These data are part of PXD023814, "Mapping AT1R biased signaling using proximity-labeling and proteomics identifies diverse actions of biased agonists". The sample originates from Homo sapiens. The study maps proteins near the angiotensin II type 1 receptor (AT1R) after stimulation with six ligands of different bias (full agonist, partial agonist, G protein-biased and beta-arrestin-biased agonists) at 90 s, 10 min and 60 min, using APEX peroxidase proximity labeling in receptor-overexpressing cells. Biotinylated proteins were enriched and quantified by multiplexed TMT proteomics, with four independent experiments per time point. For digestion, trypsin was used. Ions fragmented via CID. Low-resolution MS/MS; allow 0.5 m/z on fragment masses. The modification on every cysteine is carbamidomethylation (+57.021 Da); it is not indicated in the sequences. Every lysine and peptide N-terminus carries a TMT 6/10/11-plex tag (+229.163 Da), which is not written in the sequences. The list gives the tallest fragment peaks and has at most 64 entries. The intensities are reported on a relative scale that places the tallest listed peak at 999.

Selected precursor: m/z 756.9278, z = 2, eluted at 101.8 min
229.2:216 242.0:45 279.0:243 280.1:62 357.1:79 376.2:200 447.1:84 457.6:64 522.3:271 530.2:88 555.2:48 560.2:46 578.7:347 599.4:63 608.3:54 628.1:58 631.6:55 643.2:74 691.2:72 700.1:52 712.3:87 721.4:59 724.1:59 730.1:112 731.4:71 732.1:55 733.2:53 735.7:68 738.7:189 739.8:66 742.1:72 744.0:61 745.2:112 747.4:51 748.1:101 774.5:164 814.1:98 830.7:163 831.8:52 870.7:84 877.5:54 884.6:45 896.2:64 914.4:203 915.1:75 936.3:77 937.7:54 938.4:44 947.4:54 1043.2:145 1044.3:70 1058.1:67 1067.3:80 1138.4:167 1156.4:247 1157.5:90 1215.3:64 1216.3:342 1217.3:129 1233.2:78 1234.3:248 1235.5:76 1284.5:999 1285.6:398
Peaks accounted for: 229.2 [y2]; 357.1 [y3]; 730.1 [b5]; 914.4 [b7]; 1043.2 [b8]; 1156.4 [b9]; 1284.5 [b10]; 896.2 [b7-H2O]; 1138.4 [b9-H2O]; 712.3 [y6 or b5-H2O]; 748.1 [precursor-H2O²⁺]; 1044.3 [b8 M+1]; 1157.5 [b9 M+1]; 1285.6 [b10 M+1]
First choice: TQDGVALEIQPL - 0.99
Modified residues: only the fixed ones | Molecular formula: C64[13C]4H114N15[15N]O22 | Precursor error: +0.8 ppm | Bonds covered: 5 of 11 | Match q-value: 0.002 | Species: Homo sapiens | Neutral mass: 1511.841 Da | Termini: one end was not made by the enzyme | Residues the ladder does not order: T1-V5, A6-L7, P11-L12